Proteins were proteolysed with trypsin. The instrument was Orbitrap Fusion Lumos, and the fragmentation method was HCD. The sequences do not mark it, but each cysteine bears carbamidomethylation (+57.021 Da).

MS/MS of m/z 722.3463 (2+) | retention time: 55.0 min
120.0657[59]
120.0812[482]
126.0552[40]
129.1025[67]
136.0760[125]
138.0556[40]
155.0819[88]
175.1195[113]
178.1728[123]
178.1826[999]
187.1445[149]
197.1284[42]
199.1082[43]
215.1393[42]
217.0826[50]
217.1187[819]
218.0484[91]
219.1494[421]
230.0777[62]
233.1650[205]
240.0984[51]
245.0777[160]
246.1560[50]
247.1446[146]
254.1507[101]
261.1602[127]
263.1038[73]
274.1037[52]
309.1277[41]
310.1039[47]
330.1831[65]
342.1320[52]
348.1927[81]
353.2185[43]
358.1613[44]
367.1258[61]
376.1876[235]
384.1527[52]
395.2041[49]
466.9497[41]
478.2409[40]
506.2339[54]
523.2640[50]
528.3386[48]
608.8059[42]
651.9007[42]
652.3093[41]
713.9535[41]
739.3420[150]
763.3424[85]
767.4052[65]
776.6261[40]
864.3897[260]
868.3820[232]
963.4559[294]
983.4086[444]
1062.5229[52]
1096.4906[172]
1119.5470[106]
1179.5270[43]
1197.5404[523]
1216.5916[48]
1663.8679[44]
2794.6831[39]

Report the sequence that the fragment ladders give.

Converting the precursor at m/z 722.3463 (2+) to neutral mass gives 1442.678 Da.

With water plus a proton (19.018) as the starting point, the y ladder from the C-terminus reads:
y1 175.1195: +156.1017 = R
y3 395.2041: +220.0846 = perhaps G + Y (order unknown)
y4 523.2640: +128.0599 = Q
y5 652.3093: +129.0453 = E
y6 739.3420: +87.0327 = S
y7 868.3820: +129.0400 = E
y8 983.4086: +115.0266 = D
y9 1096.4906: +113.0820 = L/I
y10 1197.5404: +101.0498 = T
Subtract the last y ion from the whole peptide (MH+): 246.14 = perhaps F + V (order unknown)

From a start of one proton (1.007), the b ions read from the N-terminal end:
b2 247.1446: +246.1373 = perhaps F + V (order unknown)
b3 348.1927: +101.0481 = T

Together the steps give <gap 246.1373>TLDESEQ<gap 220.0846>R, with each open stretch written as its mass. Each L may be isoleucine.

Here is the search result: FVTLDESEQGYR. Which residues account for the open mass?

246.1373 = FV (calculated 246.137)
220.0846 = GY (calculated 220.085)
The peptide's calculated mass is 1442.668 Da.

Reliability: 99%
Ion assignments: imm F at 120.0812 | imm Y at 136.0760 | y1 at 175.1195 | a2 at 219.1494 | b2 at 247.1446 | b3-H2O at 330.1831 | b3 at 348.1927 | internal-LDE at 358.1613 | y3 at 395.2041 | y4-NH3 at 506.2339 | y4 at 523.2640 | y5 at 652.3093 | y6 at 739.3420 | y7 at 868.3820 | y8 at 983.4086 | y9 at 1096.4906 | y10-H2O at 1179.5270 | y10 at 1197.5404